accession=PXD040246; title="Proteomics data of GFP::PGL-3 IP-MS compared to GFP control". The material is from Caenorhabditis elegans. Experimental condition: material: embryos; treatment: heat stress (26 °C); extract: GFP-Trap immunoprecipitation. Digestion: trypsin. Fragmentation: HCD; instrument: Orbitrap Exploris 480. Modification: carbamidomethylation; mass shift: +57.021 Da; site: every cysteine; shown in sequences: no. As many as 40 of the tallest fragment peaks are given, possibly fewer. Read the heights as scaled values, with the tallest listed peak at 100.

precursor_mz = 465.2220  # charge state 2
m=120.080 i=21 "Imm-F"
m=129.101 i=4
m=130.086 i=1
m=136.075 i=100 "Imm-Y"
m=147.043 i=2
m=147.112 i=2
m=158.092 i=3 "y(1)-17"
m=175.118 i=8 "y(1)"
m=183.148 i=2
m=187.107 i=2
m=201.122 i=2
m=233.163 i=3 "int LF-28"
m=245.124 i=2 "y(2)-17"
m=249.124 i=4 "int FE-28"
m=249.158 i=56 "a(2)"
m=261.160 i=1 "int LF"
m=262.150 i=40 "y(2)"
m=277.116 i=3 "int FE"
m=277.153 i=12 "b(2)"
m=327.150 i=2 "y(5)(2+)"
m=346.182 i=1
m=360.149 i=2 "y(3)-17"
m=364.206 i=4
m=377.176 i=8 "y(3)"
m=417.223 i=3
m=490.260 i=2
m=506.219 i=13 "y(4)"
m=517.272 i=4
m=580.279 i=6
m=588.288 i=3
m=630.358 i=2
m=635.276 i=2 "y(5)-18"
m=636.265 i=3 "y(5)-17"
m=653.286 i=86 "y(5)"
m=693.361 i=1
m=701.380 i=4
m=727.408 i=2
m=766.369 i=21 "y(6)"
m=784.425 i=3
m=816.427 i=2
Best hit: YLFEDSR
Posterior probability: 0.99
Also possible: none in contention
PTMs: none | Chemical formula: C42H60N10O14 | Monoisotopic mass: 928.4290 Da | Mass error: +0.4 ppm | Bond coverage: 6 of 6 | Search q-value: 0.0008 | Source protein: Endoribonuclease dcr-1 (dcr-1, P34529) | Protein's organism: Caenorhabditis elegans | Precursor neutral mass: 928.429 Da